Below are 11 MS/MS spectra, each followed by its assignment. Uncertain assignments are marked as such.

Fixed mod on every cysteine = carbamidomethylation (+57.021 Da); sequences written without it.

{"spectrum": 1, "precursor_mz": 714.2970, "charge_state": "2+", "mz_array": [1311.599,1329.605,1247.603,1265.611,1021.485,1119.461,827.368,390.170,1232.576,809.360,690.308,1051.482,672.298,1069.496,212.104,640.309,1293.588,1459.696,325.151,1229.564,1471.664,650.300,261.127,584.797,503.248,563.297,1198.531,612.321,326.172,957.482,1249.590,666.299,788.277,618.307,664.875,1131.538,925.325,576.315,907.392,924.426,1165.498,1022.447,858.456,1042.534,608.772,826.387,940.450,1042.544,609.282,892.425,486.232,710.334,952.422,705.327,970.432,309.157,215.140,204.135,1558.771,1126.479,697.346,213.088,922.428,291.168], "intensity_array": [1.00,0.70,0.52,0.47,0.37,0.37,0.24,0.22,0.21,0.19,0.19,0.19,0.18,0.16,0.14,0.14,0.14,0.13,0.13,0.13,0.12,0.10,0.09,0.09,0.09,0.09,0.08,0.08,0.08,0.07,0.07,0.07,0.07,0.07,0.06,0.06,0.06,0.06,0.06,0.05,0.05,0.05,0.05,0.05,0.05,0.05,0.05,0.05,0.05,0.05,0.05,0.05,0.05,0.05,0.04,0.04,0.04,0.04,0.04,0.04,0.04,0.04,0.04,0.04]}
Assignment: LM[+15.9949]ELHGEGSS[+79.9663]SGK
ID confidence: 65%
Runners-up: LM[+15.9949]ELHGEGSSS[+79.9663]GK 20%; LM[+15.9949]ELHGEGS[+79.9663]SSGK 10%
Peak annotations (best match): y9-H3PO4+ = 827.368 | b3+ = 390.170 | y8-H3PO4+ = 690.308 | y11-H3PO4+ = 1069.496 | b5+ = 640.309 | b2+ = 261.127 | b4+ = 503.248 | a5+ = 612.321 | b3-CH4SO+ = 326.172 | y8+ = 788.277 | y9+ = 925.325 | b5-CH4SO+ = 576.315 | y12-H3PO4++ = 608.772 | b7+ = 826.387 | y10-H3PO4+ = 940.450 | b9-H2O+ = 952.422 | b9+ = 970.432 | y2+ = 204.135 | b11-H3PO4+ = 1126.479 | b6+ = 697.346 | y3+ = 291.168

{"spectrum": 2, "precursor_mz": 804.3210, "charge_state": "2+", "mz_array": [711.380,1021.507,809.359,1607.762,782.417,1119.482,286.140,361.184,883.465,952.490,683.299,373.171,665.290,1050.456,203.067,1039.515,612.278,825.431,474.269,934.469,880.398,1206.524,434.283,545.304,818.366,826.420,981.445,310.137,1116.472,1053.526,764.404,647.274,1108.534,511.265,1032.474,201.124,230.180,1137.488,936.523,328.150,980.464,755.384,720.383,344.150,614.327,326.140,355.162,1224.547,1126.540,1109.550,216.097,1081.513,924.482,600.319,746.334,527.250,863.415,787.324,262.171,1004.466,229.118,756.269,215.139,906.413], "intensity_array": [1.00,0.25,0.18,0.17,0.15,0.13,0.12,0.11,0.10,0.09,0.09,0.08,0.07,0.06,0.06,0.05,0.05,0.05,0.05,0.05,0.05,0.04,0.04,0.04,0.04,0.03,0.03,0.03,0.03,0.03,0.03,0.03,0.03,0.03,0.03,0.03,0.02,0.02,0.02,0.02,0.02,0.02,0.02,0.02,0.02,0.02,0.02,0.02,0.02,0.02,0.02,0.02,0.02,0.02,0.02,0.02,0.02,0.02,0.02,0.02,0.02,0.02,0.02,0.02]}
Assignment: GLDSSS[+79.9663]TAPS[+79.9663]ALGER
ID confidence: 75%
Runners-up: GLDSS[+79.9663]STAPS[+79.9663]ALGER 25%
Peak annotations (best match): y7-H3PO4+ = 711.380 | y7+ = 809.359 | y8-H3PO4+ = 782.417 | b3+ = 286.140 | y3+ = 361.184 | y9-H3PO4+ = 883.465 | b4+ = 373.171 | y10-H3PO4+ = 1050.456 | int(DS) = 203.067 | y4+ = 474.269 | y8+ = 880.398 | b13-H3PO4+ = 1206.524 | y5+ = 545.304 | y9+ = 981.445 | int(LD-CO) = 201.124 | y11-H3PO4+ = 1137.488 | y6-H3PO4+ = 614.327 | b4-H2O+ = 355.162 | int(LD) = 229.118

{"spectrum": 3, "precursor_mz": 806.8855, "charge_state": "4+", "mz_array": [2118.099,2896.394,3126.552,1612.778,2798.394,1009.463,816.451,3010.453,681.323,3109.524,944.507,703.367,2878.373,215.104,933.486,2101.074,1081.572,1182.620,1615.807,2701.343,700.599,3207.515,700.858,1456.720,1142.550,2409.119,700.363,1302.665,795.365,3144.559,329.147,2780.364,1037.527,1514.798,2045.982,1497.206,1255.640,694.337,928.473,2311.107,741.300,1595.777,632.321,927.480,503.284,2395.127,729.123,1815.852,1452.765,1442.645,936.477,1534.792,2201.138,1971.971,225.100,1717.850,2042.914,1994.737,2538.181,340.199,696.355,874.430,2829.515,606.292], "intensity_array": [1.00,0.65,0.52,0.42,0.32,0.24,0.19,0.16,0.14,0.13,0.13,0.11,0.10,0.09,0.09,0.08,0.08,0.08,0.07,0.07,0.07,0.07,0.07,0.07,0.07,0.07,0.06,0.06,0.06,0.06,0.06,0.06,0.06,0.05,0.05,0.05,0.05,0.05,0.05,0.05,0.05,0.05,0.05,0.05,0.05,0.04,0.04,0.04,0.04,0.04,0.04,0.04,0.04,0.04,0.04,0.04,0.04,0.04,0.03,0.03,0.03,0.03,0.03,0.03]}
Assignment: DVNPGGKEET[+79.9663]PGQRPAVTETHQLAELNEK
ID confidence: 95%
Runners-up: -
Peak annotations: y19+ = 2118.099 | y26+ = 2896.394 | prec++ = 1612.778 | y26-H3PO4+ = 2798.394 | b10-H3PO4+ = 1009.463 | y7+ = 816.451 | y27+ = 3010.453 | y28+ = 3109.524 | y8+ = 944.507 | y6+ = 703.367 | y26-H2O+ = 2878.373 | b2+ = 215.104 | y19-NH3+ = 2101.074 | y9+ = 1081.572 | y10+ = 1182.620 | b16-H3PO4+ = 1615.807 | y25-H3PO4+ = 2701.343 | y27-H3PO4++ = 1456.720 | b22+ = 2409.119 | b3+ = 329.147 | b20-H3PO4+ = 2045.982 | y27-NH3++ = 1497.206 | b22-H3PO4+ = 2311.107 | y5+ = 632.321 | y8-NH3+ = 927.480 | y4+ = 503.284 | y20-H3PO4+ = 2201.138 | b19+ = 2042.914 | int(PGGK) = 340.199

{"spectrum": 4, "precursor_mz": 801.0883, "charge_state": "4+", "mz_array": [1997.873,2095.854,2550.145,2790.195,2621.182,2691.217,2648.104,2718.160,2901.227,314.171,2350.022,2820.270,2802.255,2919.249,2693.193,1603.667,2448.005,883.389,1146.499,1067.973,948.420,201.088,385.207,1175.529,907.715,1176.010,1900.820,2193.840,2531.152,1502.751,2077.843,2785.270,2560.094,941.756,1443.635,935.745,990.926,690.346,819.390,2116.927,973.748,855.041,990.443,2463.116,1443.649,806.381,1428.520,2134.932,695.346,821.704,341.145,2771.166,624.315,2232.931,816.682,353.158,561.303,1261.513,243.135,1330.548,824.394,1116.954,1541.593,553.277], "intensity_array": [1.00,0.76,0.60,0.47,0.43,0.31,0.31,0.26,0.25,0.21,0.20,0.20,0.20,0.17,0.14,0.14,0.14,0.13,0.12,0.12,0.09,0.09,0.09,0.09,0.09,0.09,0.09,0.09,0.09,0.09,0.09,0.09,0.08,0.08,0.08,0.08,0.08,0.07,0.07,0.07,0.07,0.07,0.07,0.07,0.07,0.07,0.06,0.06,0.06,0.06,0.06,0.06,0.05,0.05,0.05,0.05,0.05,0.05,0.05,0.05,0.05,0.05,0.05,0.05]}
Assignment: ALEAASLSQHPPSLCIS[+79.9663]DS[+79.9663]EEEEEERK
ID confidence: 90%
Runners-up: ALEAASLSQHPPS[+79.9663]LCISDS[+79.9663]EEEEEERK 5%
Peak annotations (best match): y17-H3PO4+ = 2095.854 | y24-H3PO4+ = 2790.195 | y22-H3PO4+ = 2648.104 | b3+ = 314.171 | y25-H3PO4+ = 2919.249 | y20-H3PO4+ = 2448.005 | y9-H3PO4+ = 1146.499 | y7+ = 948.420 | b4+ = 385.207 | y17+ = 2193.840 | y5+ = 690.346 | y6+ = 819.390 | y11-H3PO4+ = 1428.520 | y18-H3PO4+ = 2232.931 | int(SQH) = 353.158 | y4+ = 561.303 | y10-H3PO4+ = 1261.513 | y18-H3PO4++ = 1116.954 | y12-H3PO4+ = 1541.593 | b11++ = 553.277

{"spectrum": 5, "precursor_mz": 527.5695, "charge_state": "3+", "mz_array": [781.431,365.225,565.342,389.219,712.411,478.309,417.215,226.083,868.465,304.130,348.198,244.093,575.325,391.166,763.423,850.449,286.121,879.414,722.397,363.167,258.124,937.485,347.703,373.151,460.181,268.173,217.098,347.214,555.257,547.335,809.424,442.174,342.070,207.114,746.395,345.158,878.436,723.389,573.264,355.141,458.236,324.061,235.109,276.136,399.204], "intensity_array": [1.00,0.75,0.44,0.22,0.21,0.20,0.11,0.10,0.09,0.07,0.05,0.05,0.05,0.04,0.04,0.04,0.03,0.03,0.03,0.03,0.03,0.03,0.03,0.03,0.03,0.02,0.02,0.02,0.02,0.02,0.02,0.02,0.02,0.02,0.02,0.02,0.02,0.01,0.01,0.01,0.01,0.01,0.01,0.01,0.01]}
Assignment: M[+15.9949]KSVIY[+79.9663]HALS[+79.9663]QK
ID confidence: 90%
Runners-up: -
Peak annotations: b5+ = 575.325 | b3+ = 363.167 | b2-H2O+ = 258.124 | y4+ = 555.257 | y3+ = 442.174 | b3-H2O+ = 345.158 | b2+ = 276.136

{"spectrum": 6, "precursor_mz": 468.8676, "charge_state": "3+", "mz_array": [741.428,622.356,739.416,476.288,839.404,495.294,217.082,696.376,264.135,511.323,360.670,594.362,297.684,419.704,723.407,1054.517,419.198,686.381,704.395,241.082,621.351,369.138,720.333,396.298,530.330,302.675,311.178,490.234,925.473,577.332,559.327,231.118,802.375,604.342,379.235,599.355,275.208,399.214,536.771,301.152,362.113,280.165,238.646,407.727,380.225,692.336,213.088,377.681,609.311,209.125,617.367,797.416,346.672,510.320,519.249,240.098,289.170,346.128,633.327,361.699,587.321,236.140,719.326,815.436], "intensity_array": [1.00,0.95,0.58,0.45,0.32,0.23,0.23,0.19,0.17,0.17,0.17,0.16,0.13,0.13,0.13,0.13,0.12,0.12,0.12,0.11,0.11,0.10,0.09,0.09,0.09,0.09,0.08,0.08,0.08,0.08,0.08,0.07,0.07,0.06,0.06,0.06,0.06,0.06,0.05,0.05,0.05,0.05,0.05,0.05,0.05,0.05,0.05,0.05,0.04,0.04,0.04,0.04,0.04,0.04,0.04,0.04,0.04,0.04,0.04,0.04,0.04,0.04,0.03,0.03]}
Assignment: SEEEQSSS[+79.9663]SVKK
ID confidence: 35%
Runners-up: SEEEQSSSS[+79.9663]VKK 35%; SEEEQSS[+79.9663]SSVKK 15%; SEEEQS[+79.9663]SSSVKK 5%
Peak annotations (best match): b2+ = 217.082 | y7-H3PO4+ = 704.395 | y5-H3PO4+ = 530.330 | y7+ = 802.375 | y2+ = 275.208 | y6-H3PO4+ = 617.367 | b3+ = 346.128

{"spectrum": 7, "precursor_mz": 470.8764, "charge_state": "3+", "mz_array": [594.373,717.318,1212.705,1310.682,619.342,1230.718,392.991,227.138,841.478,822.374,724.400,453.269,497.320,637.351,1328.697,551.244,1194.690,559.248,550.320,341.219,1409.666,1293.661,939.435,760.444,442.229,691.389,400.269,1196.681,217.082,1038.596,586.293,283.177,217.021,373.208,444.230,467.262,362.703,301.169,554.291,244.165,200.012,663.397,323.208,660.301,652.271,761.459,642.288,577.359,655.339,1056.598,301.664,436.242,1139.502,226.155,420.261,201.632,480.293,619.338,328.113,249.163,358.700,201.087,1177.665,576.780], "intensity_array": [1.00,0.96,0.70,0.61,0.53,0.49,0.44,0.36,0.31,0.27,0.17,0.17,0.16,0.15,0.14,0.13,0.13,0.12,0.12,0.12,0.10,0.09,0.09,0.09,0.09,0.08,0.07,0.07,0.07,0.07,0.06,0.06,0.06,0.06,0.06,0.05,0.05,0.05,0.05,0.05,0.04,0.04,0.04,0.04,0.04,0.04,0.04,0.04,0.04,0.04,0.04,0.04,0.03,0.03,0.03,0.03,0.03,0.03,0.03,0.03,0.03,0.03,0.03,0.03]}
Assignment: AAESETPGKS[+79.9663]PEK
ID confidence: 85%
Runners-up: anything else 15%
Peak annotations: y7+ = 822.374 | y7-H3PO4+ = 724.400 | y4-H3PO4+ = 442.229 | y3+ = 373.208 | y7-H3PO4++ = 362.703 | y10+ = 1139.502

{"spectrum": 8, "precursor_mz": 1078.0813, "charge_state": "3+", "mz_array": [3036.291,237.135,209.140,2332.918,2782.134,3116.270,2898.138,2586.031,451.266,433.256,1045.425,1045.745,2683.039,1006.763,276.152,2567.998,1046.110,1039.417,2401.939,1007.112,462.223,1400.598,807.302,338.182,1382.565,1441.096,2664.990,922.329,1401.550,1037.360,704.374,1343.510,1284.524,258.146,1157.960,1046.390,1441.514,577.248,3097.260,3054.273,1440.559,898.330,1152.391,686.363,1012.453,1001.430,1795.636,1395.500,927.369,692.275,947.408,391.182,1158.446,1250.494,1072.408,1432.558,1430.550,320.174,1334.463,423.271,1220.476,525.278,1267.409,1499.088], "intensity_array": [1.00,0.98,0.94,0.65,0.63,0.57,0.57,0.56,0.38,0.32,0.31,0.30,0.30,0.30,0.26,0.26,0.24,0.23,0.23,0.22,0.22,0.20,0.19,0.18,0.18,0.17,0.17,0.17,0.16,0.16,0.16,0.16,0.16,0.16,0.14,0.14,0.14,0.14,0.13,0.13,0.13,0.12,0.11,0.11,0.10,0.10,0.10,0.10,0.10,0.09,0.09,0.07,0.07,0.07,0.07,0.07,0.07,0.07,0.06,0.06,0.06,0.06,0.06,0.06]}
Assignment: HVTLPSS[+79.9663]PRSNT[+79.9663]PMGDKDDDDDDDADEK
ID confidence: 65%
Runners-up: HVTLPSS[+79.9663]PRS[+79.9663]NTPMGDKDDDDDDDADEK 25%
Peak annotations (best match): b2+ = 237.135 | a2+ = 209.140 | y21-H3PO4+ = 2332.918 | y26-H3PO4+ = 2898.138 | b4+ = 451.266 | b4-H2O+ = 433.256 | prec-H3PO4+++ = 1045.425 | y2+ = 276.152 | y4+ = 462.223 | y7+ = 807.302 | b3+ = 338.182 | y8+ = 922.329 | y9+ = 1037.360 | b7-H3PO4+ = 704.374 | y2-H2O+ = 258.146 | y5+ = 577.248 | y16++ = 898.330 | y10+ = 1152.391 | y16+ = 1795.636 | y12+ = 1395.500 | y6+ = 692.275 | y3+ = 391.182 | prec-NH3+++ = 1072.408 | b3-H2O+ = 320.174 | y23-NH3++ = 1334.463 | a4+ = 423.271 | y11+ = 1267.409 | y27-H3PO4++ = 1499.088

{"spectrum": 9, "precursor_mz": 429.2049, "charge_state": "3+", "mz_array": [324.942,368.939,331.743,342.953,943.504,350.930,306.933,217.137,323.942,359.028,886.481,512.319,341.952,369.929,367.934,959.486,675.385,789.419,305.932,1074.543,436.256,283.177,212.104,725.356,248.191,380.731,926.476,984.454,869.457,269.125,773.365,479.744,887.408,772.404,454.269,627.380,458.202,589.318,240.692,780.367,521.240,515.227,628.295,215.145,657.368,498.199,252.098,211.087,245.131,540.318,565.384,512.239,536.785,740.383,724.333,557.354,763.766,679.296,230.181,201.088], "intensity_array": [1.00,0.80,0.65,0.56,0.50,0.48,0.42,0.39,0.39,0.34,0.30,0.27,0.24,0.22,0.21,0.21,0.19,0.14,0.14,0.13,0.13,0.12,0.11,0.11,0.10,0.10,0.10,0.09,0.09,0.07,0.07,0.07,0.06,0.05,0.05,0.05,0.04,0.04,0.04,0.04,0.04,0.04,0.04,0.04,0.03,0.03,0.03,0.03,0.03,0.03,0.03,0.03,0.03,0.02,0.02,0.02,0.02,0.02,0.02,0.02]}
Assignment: IMGPNYT[+79.9663]PGKK
ID confidence: 99%
Runners-up: -
Peak annotations: y9-H3PO4+ = 943.504 | a2+ = 217.137 | y8-H3PO4+ = 886.481 | y5-H3PO4+ = 512.319 | y6-H3PO4+ = 675.385 | y7-H3PO4+ = 789.419 | y10-H3PO4+ = 1074.543 | int(PGK) = 283.177 | y8+ = 984.454 | int(GPN) = 269.125 | y6+ = 773.365 | y7+ = 887.408 | y9++ = 521.240 | y4++ = 215.145 | b2+ = 245.131 | y9-H2O++ = 512.239

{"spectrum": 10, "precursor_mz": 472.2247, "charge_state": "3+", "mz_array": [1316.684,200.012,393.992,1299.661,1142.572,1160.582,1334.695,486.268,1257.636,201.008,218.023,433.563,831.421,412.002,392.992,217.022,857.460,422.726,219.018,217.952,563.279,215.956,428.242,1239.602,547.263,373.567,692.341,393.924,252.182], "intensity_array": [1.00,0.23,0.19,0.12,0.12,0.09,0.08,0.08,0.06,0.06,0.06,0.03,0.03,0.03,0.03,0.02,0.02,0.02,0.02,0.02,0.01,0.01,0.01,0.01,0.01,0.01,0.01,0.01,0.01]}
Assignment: RS[+79.9663]FSSQRPVDR
ID confidence: 50%
Runners-up: RSFS[+79.9663]SQRPVDR 35%; RSFSS[+79.9663]QRPVDR 5%
Peak annotations (best match): b10-H3PO4+ = 1142.572 | y10-H3PO4+ = 1160.582 | y4+ = 486.268 | b7-H3PO4+ = 831.421 | y7+ = 857.460 | b5-H3PO4+ = 547.263

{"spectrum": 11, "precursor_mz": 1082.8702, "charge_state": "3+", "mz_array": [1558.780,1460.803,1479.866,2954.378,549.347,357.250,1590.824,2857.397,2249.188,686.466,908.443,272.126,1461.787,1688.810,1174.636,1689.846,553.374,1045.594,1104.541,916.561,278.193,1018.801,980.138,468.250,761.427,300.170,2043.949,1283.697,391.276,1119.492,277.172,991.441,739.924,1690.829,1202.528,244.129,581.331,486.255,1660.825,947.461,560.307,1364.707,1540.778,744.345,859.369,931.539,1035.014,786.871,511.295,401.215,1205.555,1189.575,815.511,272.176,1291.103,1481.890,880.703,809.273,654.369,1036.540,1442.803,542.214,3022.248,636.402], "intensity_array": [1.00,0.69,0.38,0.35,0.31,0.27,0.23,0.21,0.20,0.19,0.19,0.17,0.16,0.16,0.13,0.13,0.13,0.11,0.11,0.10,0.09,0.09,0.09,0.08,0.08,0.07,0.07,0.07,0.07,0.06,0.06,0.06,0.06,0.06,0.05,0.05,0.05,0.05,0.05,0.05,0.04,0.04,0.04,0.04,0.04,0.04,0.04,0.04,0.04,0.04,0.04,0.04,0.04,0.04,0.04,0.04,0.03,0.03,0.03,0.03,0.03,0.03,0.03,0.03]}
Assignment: DGVLTLANNVT[+79.9663]PAKDVPPLSETEAT[+79.9663]PVPIK
ID confidence: 50%
Runners-up: anything else 50%
Peak annotations: y14+ = 1558.780 | y14-H3PO4+ = 1460.803 | y3+ = 357.250 | b16-H3PO4+ = 1590.824 | b3+ = 272.126 | b16+ = 1688.810 | y5+ = 553.374 | b5-H2O+ = 468.250 | a3+ = 244.129 | b6-H2O+ = 581.331 | b5+ = 486.255 | a16+ = 1660.825 | y14-H2O+ = 1540.778 | y19++ = 1035.014 | b15-NH3++ = 786.871 | y6-H3PO4+ = 636.402

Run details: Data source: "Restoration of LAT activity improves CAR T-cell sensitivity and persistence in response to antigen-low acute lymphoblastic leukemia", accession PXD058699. Source species: Homo sapiens. Enzymatic digestion was performed using trypsin. Spectra from Q Exactive HF-X. Fragment m/z values are singly charged equivalents where a charge could be assigned, and as recorded otherwise.